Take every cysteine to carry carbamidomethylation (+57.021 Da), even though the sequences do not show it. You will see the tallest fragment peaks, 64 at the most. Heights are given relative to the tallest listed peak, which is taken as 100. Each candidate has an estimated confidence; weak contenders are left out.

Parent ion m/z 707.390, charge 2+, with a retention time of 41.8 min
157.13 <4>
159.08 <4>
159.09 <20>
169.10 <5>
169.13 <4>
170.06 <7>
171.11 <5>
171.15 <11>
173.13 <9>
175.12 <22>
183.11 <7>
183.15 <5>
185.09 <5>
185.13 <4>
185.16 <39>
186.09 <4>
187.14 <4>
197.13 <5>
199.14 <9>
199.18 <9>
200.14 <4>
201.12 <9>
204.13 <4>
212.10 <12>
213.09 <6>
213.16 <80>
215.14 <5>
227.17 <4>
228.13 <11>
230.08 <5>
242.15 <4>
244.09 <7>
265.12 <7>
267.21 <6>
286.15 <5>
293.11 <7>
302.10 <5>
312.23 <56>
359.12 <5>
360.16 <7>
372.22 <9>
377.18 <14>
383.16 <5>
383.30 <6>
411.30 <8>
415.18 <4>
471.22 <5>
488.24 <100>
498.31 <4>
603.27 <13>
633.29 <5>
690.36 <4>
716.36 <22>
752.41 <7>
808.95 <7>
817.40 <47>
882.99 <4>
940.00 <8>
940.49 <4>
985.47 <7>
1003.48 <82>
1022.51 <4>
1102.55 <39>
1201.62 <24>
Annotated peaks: y4 at 488.24; y8 at 1003.48; b2 at 213.16; b3 at 312.23; y7 at 817.40; a2 at 185.16; y9 at 1102.55; y10 at 1201.62; y1 at 175.12; y6 at 716.36; Imm-W at 159.09; y5 at 603.27; internal-VV-CO at 171.15; internal-VV at 199.14; b4 at 411.30; y8-H2O at 985.47; internal-DP at 213.09; a4 at 383.30; y4-NH3 at 471.22; y2-H2O at 286.15; internal-TL at 215.14; internal-TL-H2O at 197.13; internal-PS at 185.09; internal-TL-CO at 187.14
Proposed peptide: LVVVWTLDPSER
Probability correct: 99%
Chemical formula: C65H104N16O19; Calculated mass: 1412.7664 Da; Intensity explained: 72%; Bond coverage: 8 of 11; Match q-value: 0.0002

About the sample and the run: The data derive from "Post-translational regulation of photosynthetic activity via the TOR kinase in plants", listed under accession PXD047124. Sample species: Nicotiana benthamiana. Sample details: material: leaf; treatment: biotin labelling; time: 30 min; extract: streptavidin enrichment of biotinylated proteins. Protease: trypsin. Acquisition: HCD on Q Exactive.